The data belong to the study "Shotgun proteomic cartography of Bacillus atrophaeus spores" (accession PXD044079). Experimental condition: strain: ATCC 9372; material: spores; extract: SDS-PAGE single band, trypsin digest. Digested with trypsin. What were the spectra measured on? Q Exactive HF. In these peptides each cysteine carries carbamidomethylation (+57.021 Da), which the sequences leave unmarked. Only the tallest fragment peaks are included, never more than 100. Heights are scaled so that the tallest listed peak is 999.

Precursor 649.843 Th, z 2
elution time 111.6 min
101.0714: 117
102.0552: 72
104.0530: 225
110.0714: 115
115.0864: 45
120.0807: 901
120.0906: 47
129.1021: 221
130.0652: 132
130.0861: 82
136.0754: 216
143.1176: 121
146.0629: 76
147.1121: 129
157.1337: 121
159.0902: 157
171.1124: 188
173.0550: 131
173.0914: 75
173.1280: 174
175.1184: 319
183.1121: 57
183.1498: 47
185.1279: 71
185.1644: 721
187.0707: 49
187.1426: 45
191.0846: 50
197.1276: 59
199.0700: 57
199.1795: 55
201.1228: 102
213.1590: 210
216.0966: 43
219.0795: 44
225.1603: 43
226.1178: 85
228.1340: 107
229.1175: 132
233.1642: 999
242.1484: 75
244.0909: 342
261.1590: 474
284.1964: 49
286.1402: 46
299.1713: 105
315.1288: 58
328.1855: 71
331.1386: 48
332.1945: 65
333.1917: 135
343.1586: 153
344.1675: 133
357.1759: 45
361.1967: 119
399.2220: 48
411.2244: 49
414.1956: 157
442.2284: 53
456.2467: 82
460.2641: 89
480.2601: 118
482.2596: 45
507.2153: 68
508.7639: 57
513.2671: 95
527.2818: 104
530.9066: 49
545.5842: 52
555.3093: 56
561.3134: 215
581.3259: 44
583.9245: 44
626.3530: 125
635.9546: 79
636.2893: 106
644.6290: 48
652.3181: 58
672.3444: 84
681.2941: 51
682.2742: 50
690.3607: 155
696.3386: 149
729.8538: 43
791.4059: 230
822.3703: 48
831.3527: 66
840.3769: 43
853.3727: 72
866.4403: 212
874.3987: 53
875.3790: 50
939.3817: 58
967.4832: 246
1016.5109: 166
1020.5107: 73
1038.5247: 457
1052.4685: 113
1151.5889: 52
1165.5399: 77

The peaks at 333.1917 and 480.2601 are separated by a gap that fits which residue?
The two peaks differ by 147.0684; this matches phenylalanine (F), residue mass 147.0684.

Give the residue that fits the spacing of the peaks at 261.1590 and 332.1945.
Observed 71.0355, residue mass 71.0371, matched to alanine (A).

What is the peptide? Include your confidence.
FLATGLSEFWK, probability 0.99

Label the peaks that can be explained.
102.0552 = Imm-E, 120.0807 = Imm-F, 129.1021 = y(1)-18, 130.0861 = y(1)-17, 147.1121 = y(1), 159.0902 = Imm-W, 233.1642 = a(2), 261.1590 = b(2), 332.1945 = b(3), 333.1917 = y(2), 480.2601 = y(3), 696.3386 = y(5), 791.4059 = y(6)-18, 866.4403 = y(7), 967.4832 = y(8), 1020.5107 = y(9)-18, 1038.5247 = y(9)

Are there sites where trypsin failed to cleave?
None present.